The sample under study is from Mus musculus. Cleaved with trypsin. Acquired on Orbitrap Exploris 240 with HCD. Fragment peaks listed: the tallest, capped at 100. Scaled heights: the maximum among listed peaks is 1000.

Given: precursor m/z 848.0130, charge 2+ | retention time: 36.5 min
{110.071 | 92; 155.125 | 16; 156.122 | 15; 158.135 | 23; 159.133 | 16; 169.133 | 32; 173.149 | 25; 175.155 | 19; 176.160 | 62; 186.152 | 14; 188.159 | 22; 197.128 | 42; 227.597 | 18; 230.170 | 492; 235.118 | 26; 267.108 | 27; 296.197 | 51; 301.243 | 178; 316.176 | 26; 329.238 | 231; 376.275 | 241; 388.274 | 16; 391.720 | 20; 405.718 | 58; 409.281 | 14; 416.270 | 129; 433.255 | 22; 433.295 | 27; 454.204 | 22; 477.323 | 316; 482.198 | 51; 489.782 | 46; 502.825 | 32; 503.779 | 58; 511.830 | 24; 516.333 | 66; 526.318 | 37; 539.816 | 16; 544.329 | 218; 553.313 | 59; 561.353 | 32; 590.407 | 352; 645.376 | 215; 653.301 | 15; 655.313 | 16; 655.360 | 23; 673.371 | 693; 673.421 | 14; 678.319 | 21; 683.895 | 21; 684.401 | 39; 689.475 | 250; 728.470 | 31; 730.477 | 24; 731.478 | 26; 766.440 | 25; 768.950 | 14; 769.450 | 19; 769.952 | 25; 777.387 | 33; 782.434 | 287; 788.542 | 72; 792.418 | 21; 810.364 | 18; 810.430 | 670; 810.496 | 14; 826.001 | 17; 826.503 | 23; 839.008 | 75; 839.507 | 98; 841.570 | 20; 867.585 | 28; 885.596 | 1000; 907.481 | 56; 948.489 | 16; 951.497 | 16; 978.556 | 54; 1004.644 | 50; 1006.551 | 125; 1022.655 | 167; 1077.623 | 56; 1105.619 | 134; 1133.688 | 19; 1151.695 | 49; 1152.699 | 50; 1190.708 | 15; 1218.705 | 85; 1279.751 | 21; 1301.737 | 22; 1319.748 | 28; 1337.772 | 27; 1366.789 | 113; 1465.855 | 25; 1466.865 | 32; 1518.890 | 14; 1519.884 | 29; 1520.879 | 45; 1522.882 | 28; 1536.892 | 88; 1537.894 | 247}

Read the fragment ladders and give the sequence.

The precursor ion (m/z 848.0130, charge 2+) has a neutral mass of 1694.011 Da.

y-ion series, C-terminus onward, starting at 19.018 (water plus a proton):
y1 376.275: +357.257 = K(+229.16)
y2 477.323: +101.048 = T
y3 590.407: +113.084 = L/I
y4 689.475: +99.068 = V
y5 788.542: +99.067 = V
y6 885.596: +97.054 = P
y7 1022.655: +137.059 = H
y8 1151.695: +129.040 = E
y9 1279.751: +128.056 = Q
y10 1366.789: +87.038 = S
Delta mass, final y ion to intact peptide (MH+): 328.23 = V with the terminal +229.16

The b-ion series, read from the N-terminus, with a start of 1.007 (one proton):
b1 329.238: +328.231 = V with the terminal +229.16
b2 416.270: +87.032 = S
b3 544.329: +128.059 = Q
b4 673.371: +129.042 = E
b5 810.430: +137.059 = H
b6 907.481: +97.051 = P
b7 1006.551: +99.070 = V
b8 1105.619: +99.068 = V
b9 1218.705: +113.086 = L/I
b10 1319.748: +101.043 = T
Last b -> MH+ - H2O (whole peptide): 357.26 = K(+229.16)

With a calculated mass of 1694.013 Da, [+229.1629]-VSQEHPVVLTK[+229.1629] is the matched peptide. These steps cannot tell L from I.

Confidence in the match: confident
Interpreted peaks: y6 = 885.596 | b4 = 673.371 | b5 = 810.430 | intact tag = 230.170 | y3 = 590.407 | y2 = 477.323 | a5 = 782.434 | y4 = 689.475 | y1 = 376.275 | b1 = 329.238 | b3 = 544.329 | a4 = 645.376 | a1 = 301.243 | y7 = 1022.655 | b8 = 1105.619 | b2 = 416.270 | b7 = 1006.551 | y10 = 1366.789 | parent-NH3^2 = 839.507 | immonium H = 110.071 | b9 = 1218.705 | parent-H2O^2 = 839.008 | y5 = 788.542 | a3 = 516.333 | b8^2 = 553.313 | b7^2 = 503.779 | b5^2 = 405.718 | a8 = 1077.623 | b6 = 907.481 | a7 = 978.556 | internal SQEH = 482.198 | internal PVV = 296.197 | y8 iso1 = 1152.699 | y7-H2O = 1004.644 | y8 = 1151.695 | internal PV = 197.128 | b3-H2O = 526.318 | internal PV-CO = 169.133 | y7-H2O^2 = 502.825 | b10 = 1319.748 | y6-H2O = 867.585 | internal EH = 267.108 | internal HP = 235.118 | y7^2 = 511.830 | b4-H2O = 655.360 | internal HPVV = 433.255 | b10-H2O = 1301.737 | b5-H2O = 792.418 | y10^2 = 683.895 | y9 = 1279.751 | y8-H2O = 1133.688 | a2 = 388.274 | a9 = 1190.708 | internal PVVL = 409.281